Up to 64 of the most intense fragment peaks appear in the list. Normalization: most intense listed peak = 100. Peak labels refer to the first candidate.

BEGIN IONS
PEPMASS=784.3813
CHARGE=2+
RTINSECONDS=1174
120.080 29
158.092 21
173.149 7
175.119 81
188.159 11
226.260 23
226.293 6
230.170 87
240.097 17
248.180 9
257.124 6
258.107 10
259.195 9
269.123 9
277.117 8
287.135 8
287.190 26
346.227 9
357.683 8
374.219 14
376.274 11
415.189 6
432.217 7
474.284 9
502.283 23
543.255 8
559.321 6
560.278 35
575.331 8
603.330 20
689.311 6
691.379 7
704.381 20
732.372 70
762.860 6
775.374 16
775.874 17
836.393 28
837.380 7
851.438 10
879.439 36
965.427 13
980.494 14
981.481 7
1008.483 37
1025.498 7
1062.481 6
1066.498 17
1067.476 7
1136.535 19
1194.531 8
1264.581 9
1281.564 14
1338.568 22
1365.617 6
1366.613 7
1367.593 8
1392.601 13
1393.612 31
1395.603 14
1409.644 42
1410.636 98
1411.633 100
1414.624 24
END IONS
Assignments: imm F 120.080, y1-NH3 158.092, y1 175.119, tag ion 230.170, int(EQ-H2O) 240.097, int(QQ) 257.124, int(EQ) 258.107, a1 259.195, int(EF) 277.117, y2-NH3 287.135, b1 287.190, a2 346.227, b2 374.219, y3-NH3 415.189, y3 432.217, a3 474.284, b3 502.283, y4-NH3 543.255, y4 560.278, a4 575.331, b4 603.330, y5 689.311, b5 732.372, parent-H2O++ 775.374, parent-NH3++ 775.874, y6 836.393, a6 851.438, b6 879.439, y7 965.427, b7 1008.483, b8 1136.535, y9 1194.531, b9 1264.581, y10 1281.564
Best candidate: [+229.1629]-GSQTEFEQQER, 99%
PTMs: a TMT 6/10/11-plex tag on the N-terminus
Calculated mass: 1566.7477 Da
Mass error: +0.2 ppm
Matched intensity: 57%
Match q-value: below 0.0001
Source protein: Protein Spindly (SPDL1, Q96EA4)
Residues: 308-318
Organism: Homo sapiens
Order not fixed by the main ion series: none

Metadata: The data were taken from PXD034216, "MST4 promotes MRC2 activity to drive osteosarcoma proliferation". The sample material stems from Homo sapiens. The study examines how the kinase MST4 drives osteosarcoma cell proliferation. SaOS-2 osteosarcoma cells overexpressing MST4 were compared with empty-vector control cells (three dish replicates each) by TMT-labelled quantitative proteomics, with follow-up PRM validation and siRNA knockdown of candidate proteins. Conditions of this sample: strain: SaOS-2; material: osteosarcoma cells; tmt mix: MST4 overexpression and empty vector control, three replicates each. Enzymatic digestion was performed using trypsin. Instrument: Orbitrap Fusion, HCD.